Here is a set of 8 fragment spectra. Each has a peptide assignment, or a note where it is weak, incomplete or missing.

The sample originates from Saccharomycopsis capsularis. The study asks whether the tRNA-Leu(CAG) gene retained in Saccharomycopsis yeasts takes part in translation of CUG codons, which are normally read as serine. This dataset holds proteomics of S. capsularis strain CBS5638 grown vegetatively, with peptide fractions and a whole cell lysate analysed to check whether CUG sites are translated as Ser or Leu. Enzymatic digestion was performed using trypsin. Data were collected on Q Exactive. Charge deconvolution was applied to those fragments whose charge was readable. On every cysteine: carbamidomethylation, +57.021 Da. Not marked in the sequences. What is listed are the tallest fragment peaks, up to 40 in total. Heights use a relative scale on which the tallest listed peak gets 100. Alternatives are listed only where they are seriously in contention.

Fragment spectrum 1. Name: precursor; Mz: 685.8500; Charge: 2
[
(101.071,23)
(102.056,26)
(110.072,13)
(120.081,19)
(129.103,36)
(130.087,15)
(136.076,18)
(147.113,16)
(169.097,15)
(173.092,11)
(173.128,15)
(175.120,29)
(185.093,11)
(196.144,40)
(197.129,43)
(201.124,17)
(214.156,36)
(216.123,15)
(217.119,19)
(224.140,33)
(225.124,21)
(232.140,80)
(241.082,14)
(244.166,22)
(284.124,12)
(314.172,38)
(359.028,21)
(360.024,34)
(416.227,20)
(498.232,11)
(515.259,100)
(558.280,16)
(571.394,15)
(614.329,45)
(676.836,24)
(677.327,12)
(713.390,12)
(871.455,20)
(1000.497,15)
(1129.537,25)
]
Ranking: no confident match
Measured neutral mass: 1369.685 Da

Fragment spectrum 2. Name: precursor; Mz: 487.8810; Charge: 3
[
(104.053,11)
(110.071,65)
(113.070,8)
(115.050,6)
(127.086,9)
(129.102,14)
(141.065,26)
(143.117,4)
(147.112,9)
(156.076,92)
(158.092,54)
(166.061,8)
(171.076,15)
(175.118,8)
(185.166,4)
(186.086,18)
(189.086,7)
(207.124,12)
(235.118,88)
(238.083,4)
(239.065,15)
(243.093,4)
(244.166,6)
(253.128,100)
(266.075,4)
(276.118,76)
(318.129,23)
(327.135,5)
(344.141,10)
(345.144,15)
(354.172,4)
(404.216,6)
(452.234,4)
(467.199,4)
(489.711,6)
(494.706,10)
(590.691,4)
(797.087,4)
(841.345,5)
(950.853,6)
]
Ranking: not identified
Measured neutral mass: 1460.621 Da

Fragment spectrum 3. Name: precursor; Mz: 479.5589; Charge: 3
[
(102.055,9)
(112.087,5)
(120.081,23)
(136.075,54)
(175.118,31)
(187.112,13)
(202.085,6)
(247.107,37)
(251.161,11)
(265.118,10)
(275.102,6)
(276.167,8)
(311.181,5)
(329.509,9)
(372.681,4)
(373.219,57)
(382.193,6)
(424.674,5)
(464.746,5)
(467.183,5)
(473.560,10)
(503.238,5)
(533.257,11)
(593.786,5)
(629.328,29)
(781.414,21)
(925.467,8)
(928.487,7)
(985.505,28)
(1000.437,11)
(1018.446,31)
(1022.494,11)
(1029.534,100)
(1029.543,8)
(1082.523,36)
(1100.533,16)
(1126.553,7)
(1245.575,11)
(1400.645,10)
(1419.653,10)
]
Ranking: no reliable match
Measured neutral mass: 1435.655 Da

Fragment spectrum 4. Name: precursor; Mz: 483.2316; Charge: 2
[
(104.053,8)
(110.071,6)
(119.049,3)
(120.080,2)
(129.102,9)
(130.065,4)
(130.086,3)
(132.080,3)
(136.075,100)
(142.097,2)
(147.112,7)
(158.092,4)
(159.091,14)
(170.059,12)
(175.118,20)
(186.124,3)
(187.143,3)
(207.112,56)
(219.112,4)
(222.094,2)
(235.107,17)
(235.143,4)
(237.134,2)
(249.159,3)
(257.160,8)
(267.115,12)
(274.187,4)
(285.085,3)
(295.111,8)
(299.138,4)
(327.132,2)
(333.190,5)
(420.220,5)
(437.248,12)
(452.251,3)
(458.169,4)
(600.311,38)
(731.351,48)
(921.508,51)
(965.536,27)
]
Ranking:
1. AFM[Oxidation]YYVR (good)
Measured neutral mass: 964.449 Da
Order not fixed by the main ion series: A1-F2
Ion assignments:
175.118 y1
274.187 y2
437.248 y3
600.311 y4
219.112 b2
158.092 y1-NH3
257.160 y2-NH3
420.220 y3-NH3
458.169 int FM[Oxidation]Y
104.053 imm(M)
120.080 imm(F)
136.075 imm(Y)

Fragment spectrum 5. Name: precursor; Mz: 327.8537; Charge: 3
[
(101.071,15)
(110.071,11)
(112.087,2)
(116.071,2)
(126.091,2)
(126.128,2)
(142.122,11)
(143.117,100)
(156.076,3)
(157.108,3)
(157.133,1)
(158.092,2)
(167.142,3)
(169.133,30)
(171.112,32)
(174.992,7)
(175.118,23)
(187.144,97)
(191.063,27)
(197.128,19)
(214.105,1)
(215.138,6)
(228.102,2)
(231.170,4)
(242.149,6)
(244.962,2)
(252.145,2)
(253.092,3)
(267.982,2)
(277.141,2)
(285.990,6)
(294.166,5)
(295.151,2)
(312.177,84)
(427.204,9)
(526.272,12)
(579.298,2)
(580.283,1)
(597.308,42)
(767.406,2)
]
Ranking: none found
Measured neutral mass: 980.539 Da

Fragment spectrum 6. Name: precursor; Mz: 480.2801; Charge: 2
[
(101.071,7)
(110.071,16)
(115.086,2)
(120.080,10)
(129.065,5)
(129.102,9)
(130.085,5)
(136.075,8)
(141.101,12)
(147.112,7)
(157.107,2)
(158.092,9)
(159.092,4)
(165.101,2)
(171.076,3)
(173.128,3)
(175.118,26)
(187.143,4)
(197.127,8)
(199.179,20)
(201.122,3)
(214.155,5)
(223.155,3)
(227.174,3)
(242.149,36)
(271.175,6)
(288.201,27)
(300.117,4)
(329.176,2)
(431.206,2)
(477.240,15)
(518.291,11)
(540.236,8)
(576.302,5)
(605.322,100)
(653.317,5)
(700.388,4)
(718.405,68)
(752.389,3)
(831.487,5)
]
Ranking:
1. GAIISTELR (good)
Measured neutral mass: 958.546 Da
Order not fixed by the main ion series: G1-A2, T6-E7
Ion assignments:
175.118 y1
288.201 y2
518.291 y4
605.322 y5
718.405 y6
831.487 y7
129.065 b2
242.149 b3
157.107 y1-H2O
158.092 y1-NH3
271.175 y2-NH3
700.388 y6-H2O
101.071 a2
214.155 a3
173.128 int IS-CO
199.179 int II-CO
201.122 int IS
227.174 int II

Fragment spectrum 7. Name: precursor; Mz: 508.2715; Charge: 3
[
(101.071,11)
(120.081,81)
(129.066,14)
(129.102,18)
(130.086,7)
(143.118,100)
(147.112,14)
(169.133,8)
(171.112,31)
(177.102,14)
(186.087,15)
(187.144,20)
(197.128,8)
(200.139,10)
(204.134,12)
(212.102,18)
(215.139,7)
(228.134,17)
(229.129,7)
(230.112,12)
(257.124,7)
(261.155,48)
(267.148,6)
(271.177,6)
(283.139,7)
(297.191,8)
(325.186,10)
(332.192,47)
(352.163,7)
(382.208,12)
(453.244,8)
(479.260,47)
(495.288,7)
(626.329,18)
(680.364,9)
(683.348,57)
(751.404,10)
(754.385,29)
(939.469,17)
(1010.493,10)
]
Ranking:
1. QAGAIVMTKEEFAK (speculative)
Measured neutral mass: 1521.793 Da
Ion assignments:
147.112 y1
751.404 y6
257.124 b3
129.102 y1-H2O
130.086 y1-NH3
200.139 y2-H2O
754.385 b8-H2O
101.071 a1
229.129 a3
120.081 imm(F)

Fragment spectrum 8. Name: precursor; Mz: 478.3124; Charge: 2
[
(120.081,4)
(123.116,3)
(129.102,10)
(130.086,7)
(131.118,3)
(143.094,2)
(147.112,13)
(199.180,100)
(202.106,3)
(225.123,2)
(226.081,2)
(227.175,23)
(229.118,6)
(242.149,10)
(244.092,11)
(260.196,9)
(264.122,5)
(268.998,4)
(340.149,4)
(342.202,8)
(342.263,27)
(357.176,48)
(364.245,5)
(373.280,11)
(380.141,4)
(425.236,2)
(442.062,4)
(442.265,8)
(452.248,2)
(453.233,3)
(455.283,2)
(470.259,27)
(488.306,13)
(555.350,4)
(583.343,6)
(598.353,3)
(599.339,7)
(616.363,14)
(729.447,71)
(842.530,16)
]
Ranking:
1. IIIQDLLK (firm)
Measured neutral mass: 954.610 Da
Order not fixed by the main ion series: none
Ion assignments:
147.112 y1
260.196 y2
373.280 y3
488.306 y4
616.363 y5
729.447 y6
842.530 y7
227.175 b2
583.343 b5
129.102 y1-H2O
130.086 y1-NH3
598.353 y5-H2O
599.339 y5-NH3
199.180 a2
555.350 a5
229.118 int DL
242.149 int IQ
244.092 int QD
342.202 int DLL
357.176 int IQD
470.259 int IIQD